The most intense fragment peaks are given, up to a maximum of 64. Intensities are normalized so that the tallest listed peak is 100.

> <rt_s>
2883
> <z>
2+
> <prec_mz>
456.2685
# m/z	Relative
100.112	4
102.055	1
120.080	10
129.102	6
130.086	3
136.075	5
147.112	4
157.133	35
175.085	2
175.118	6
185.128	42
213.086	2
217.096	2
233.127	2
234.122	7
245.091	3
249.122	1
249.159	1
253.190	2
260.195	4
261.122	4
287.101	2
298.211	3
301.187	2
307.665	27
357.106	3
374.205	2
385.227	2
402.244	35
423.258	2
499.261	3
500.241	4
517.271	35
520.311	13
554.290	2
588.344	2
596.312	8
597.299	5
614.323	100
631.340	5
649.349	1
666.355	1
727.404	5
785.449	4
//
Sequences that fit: {"AIIPN[Deamidated]GGIR": 0.99}
PTMs: deamidation on N5; Elemental formula: C40H70N12O12; Theoretical neutral mass: 910.5236 Da; Error: -1.3 ppm; Source protein: Formate acetyltransferase (VC_1866, Q9KQY1); Species: Vibrio cholerae; Stretches of unproven order: A1-I2, G6-I8
Assignments:
614.32: y6
185.13: b2
517.27: y5
157.13: a2
402.24: y4
307.67: y6++
175.12: y1
727.40: y7
597.30: y6-NH3
500.24: y5-NH3
298.21: b3
213.09: internal-PN[Deamidated]

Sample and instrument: Species: Vibrio cholerae O1 biovar El Tor str. N16961. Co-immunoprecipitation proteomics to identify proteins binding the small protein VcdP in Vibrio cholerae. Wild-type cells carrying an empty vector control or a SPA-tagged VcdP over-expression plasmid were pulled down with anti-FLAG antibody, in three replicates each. Experimental condition: material: cell lysate immunoprecipitate; genotype: wild type with SPA-tagged vcdP over-expression plasmid; treatment: anti-FLAG pull-down; medium: LB; time: mid-log phase. Peptides were produced with trypsin as the protease. These are HCD spectra acquired on Q Exactive Plus.